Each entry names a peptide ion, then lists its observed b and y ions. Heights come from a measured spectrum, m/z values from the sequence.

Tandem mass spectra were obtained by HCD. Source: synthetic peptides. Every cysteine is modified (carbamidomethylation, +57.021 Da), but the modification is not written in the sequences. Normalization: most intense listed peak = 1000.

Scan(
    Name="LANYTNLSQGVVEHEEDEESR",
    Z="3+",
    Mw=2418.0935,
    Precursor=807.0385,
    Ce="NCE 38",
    peak_list=[(175.119,320,"y1"),(185.128,1000,"b2"),(262.151,864,"y2"),(299.171,818,"b3"),(391.194,300,"y3"),(462.235,48,"b4"),(515.707,453,"y8(2+)"),(520.236,998,"y4"),(563.282,46,"b5"),(580.229,136,"y9(2+)"),(629.763,211,"y10(2+)"),(635.263,401,"y5"),(677.325,43,"b6"),(679.297,76,"y11(2+)"),(707.808,221,"y12(2+)"),(764.306,511,"y6"),(815.353,317,"y14(2+)"),(871.895,91,"y15(2+)"),(893.348,716,"y7"),(928.917,68,"y16(2+)"),(979.440,54,"y17(2+)"),(1030.407,972,"y8"),(1159.450,720,"y9"),(1258.518,758,"y10"),(1357.587,140,"y11"),(1414.608,547,"y12"),(1542.667,116,"y13"),(1629.699,239,"y14")]
)

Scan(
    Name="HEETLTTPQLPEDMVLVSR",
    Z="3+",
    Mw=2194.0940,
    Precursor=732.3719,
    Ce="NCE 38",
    peak_list=[(175.119,147,"y1"),(249.103,46,"b4(2+)"),(262.151,88,"y2"),(267.109,196,"b2"),(361.219,75,"y3"),(396.151,92,"b3"),(455.219,13,"b8(2+)"),(474.303,158,"y4"),(497.199,151,"b4"),(523.271,103,"y9(2+)"),(573.372,99,"y5"),(610.283,148,"b5"),(704.412,276,"y6"),(711.331,99,"b6"),(812.378,189,"b7"),(819.439,278,"y7"),(948.482,190,"y8"),(1037.490,88,"b9"),(1045.535,1000,"y9"),(1150.574,15,"b10"),(1158.619,101,"y10")]
)

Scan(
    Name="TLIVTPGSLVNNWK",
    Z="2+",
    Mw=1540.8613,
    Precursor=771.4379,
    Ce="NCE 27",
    peak_list=[(147.113,10,"y1"),(215.139,360,"b2"),(328.223,377,"b3"),(333.192,5,"y2"),(427.292,135,"b4"),(447.235,10,"y3"),(507.772,162,"y9(2+)"),(528.339,133,"b5"),(558.296,130,"y10(2+)"),(561.278,49,"y4"),(625.392,5,"b6"),(660.346,31,"y5"),(664.372,32,"y12(2+)"),(720.914,3,"y13(2+)"),(773.430,21,"y6"),(860.462,16,"y7"),(917.484,56,"y8"),(1014.537,1000,"y9"),(1115.584,427,"y10"),(1214.653,243,"y11"),(1327.737,54,"y12")]
)

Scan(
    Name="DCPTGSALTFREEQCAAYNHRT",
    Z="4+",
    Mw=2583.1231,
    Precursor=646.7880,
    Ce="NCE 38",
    peak_list=[(120.066,299,"y1"),(264.138,58,"y4(2+)"),(276.065,665,"b2"),(276.167,135,"y2"),(381.188,93,"y6(2+)"),(413.226,289,"y3"),(527.268,368,"y4"),(690.332,456,"y5"),(761.369,442,"y6"),(767.844,84,"y12(2+)"),(770.362,73,"y20(3+)"),(832.406,289,"y7"),(841.379,317,"y13(2+)"),(891.902,544,"y14(2+)"),(948.445,405,"y15(2+)"),(983.963,308,"y16(2+)"),(992.437,188,"y8"),(1027.479,193,"y17(2+)"),(1055.990,1000,"y18(2+)"),(1106.514,770,"y19(2+)"),(1120.495,140,"y9")]
)

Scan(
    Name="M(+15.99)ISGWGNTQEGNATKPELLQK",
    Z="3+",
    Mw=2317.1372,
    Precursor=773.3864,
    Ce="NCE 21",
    peak_list=[(147.113,17,"y1"),(261.127,405,"b2"),(275.171,16,"y2"),(348.159,143,"b3"),(405.180,40,"b4"),(571.332,15,"y10(2+)"),(591.260,119,"b5"),(599.843,23,"y11(2+)"),(648.281,23,"b6"),(664.364,31,"y12(2+)"),(727.435,62,"y6"),(778.918,62,"y14(2+)"),(835.939,95,"y15(2+)"),(864.450,530,"y16(2+)"),(957.489,126,"y17(2+)"),(986.000,324,"y18(2+)"),(1029.516,1000,"y19(2+)"),(1086.058,23,"y20(2+)"),(1086.523,34,"b20(2+)")]
)

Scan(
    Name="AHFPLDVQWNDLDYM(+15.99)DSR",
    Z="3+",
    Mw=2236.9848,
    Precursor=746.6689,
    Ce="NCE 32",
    peak_list=[(175.119,127,"y1"),(209.103,667,"b2"),(262.151,648,"y2"),(341.171,86,"b6(2+)"),(344.142,70,"y5(2+)"),(356.172,1000,"b3"),(377.178,167,"y3"),(390.706,123,"b7(2+)"),(453.224,39,"b4"),(454.735,35,"b8(2+)"),(458.197,49,"y7(2+)"),(524.213,204,"y4"),(547.775,27,"b9(2+)"),(566.309,141,"b5"),(662.309,22,"b11(2+)"),(665.772,30,"y10(2+)"),(681.336,883,"b6"),(687.277,619,"y5"),(780.404,649,"b7"),(802.304,866,"y6"),(908.462,910,"b8"),(915.388,416,"y7"),(1030.415,408,"y8"),(1032.444,58,"b17(2+)"),(1094.542,92,"b9"),(1144.458,432,"y9"),(1208.585,33,"b10"),(1323.612,69,"b11"),(1330.537,215,"y10"),(1551.723,26,"b13")]
)

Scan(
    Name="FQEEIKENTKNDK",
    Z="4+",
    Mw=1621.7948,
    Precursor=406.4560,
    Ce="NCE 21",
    peak_list=[(147.113,101,"y1"),(262.140,12,"y2"),(276.134,293,"b2"),(303.166,24,"y5(2+)"),(326.173,23,"y8(3+)"),(360.188,31,"y6(2+)"),(363.868,938,"y9(3+)"),(376.183,103,"y3"),(388.203,15,"b6(2+)"),(405.177,76,"b3"),(424.709,102,"y7(2+)"),(449.897,921,"y11(3+)"),(488.757,293,"y8(2+)"),(492.583,1000,"y12(3+)"),(504.278,30,"y4"),(509.746,13,"b8(2+)"),(534.219,134,"b4"),(545.299,123,"y9(2+)"),(605.325,11,"y5"),(609.820,94,"y10(2+)"),(674.341,42,"y11(2+)"),(848.411,11,"y7")]
)

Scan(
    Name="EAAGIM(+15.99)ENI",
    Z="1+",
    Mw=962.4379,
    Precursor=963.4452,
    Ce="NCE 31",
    peak_list=[(201.087,105,"b2"),(246.145,330,"y2"),(329.146,687,"b4"),(375.187,151,"y3"),(442.230,518,"b5"),(522.223,1000,"y4"),(589.265,320,"b6"),(718.308,195,"b7"),(763.365,184,"y7"),(832.351,102,"b8")]
)

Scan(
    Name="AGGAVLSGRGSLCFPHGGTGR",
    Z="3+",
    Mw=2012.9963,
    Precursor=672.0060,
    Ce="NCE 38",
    peak_list=[(129.066,390,"b2"),(175.119,1000,"y1"),(186.087,685,"b3"),(257.124,638,"b4"),(292.649,337,"y6(2+)"),(341.175,180,"y7(2+)"),(447.231,521,"y5"),(584.290,318,"y6"),(681.343,903,"y7"),(773.371,511,"y15(2+)"),(828.411,203,"y8"),(829.913,972,"y16(2+)"),(879.447,303,"y17(2+)"),(943.476,175,"y19(2+)"),(971.987,190,"y20(2+)")]
)

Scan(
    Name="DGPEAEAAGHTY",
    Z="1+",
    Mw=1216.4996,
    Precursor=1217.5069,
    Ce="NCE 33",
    peak_list=[(270.108,73,"b3"),(283.129,143,"y2"),(399.151,179,"b4"),(420.188,1000,"y3"),(470.188,324,"b5"),(477.209,829,"y4"),(548.246,652,"y5"),(599.231,294,"b6"),(619.283,654,"y6"),(670.268,327,"b7"),(741.305,314,"b8"),(748.326,245,"y7"),(798.326,421,"b9"),(819.363,249,"y8"),(935.385,905,"b10"),(1036.433,498,"b11"),(1045.458,140,"y10"),(1102.480,480,"y11")]
)

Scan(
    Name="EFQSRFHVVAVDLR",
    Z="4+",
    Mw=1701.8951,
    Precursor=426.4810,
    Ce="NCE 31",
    peak_list=[(144.605,6,"y2(2+)"),(175.119,207,"y1"),(202.119,15,"y3(2+)"),(251.653,14,"y4(2+)"),(277.118,3,"b2"),(288.203,1000,"y2"),(403.230,658,"y3"),(433.582,15,"y11(3+)"),(466.722,77,"b7(2+)"),(476.269,15,"y12(3+)"),(502.298,91,"y4"),(516.257,45,"b8(2+)"),(525.291,10,"y13(3+)"),(565.791,18,"b9(2+)"),(573.336,207,"y5"),(601.309,10,"b10(2+)"),(648.310,4,"b5"),(649.870,11,"y11(2+)"),(672.404,93,"y6"),(713.899,4,"y12(2+)"),(771.472,12,"y7"),(795.378,17,"b6"),(932.437,17,"b7")]
)

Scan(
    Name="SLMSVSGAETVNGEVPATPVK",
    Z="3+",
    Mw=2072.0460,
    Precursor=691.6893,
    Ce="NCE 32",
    peak_list=[(147.113,247,"y1"),(201.123,1000,"b2"),(246.181,36,"y2"),(306.689,91,"y6(2+)"),(332.164,146,"b3"),(343.234,286,"y3"),(419.196,132,"b4"),(515.319,36,"y5"),(518.264,58,"b5"),(612.372,510,"y6"),(711.440,66,"y7"),(862.398,80,"b9"),(897.504,85,"y9"),(963.445,98,"b10"),(1011.547,161,"y10")]
)

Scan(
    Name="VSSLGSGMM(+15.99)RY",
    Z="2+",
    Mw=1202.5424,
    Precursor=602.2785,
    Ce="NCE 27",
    peak_list=[(182.081,21,"y1"),(187.108,153,"b2"),(274.140,89,"b3"),(337.143,5,"y5(2+)"),(338.182,27,"y2"),(380.659,11,"y6(2+)"),(387.224,16,"b4"),(409.170,27,"y7(2+)"),(444.245,16,"b5"),(465.712,61,"y8(2+)"),(485.218,44,"y3"),(509.228,67,"y9(2+)"),(511.742,12,"b10(2+)"),(531.277,5,"b6"),(552.744,35,"y10(2+)"),(616.258,51,"y4"),(673.280,201,"y5"),(719.339,5,"b8"),(760.312,257,"y6"),(817.333,1000,"y7"),(930.417,170,"y8"),(1017.449,275,"y9"),(1022.476,6,"b10"),(1104.481,183,"y10")]
)